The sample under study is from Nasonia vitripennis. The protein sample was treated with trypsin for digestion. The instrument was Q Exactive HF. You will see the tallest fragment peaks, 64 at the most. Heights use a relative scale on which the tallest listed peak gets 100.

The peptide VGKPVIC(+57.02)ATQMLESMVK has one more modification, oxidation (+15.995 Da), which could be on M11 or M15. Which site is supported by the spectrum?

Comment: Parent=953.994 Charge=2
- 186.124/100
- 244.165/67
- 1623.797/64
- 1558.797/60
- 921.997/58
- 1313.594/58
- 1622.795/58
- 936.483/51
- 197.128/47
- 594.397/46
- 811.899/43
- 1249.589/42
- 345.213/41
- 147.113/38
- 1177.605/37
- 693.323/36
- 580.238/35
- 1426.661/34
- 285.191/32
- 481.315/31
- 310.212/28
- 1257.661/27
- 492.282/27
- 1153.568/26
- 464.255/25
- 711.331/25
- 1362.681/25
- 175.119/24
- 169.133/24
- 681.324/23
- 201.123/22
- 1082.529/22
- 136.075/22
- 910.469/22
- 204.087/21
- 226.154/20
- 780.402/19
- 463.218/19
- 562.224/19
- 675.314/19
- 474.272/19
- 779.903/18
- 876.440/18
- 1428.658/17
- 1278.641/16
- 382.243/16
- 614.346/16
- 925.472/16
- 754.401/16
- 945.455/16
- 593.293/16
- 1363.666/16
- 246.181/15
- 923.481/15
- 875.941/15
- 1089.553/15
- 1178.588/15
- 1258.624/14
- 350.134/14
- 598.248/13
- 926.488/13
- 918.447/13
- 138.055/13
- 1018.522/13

Looking at y4 at 464.255 and y5 at 593.293, the match is with M11, not with M15. With the modification at M11, the peptide reads VGKPVIC(+57.02)ATQM(+15.99)LESMVK.

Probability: 99%
Interpreted peaks:
y1 147.113
y2 246.181
y4 464.255
y5 593.293
y9 1082.529
y10 1153.568
y11 1313.594
y12 1426.661
y14 1622.795
y14++ 811.899
y15++ 875.941
b3 285.191
b4 382.243
b5 481.315
b6 594.397
y9-CH4SO 1018.522
y11-CH4SO 1249.589
y12-CH4SO 1362.681
y14-CH4SO 1558.797
y14-CH4SO++ 779.903
p-CH4SO++ 921.997
PVI internal 310.212
y14-CH4SO++ isotope 780.402
y15++ isotope 876.440
y14 isotope 1623.797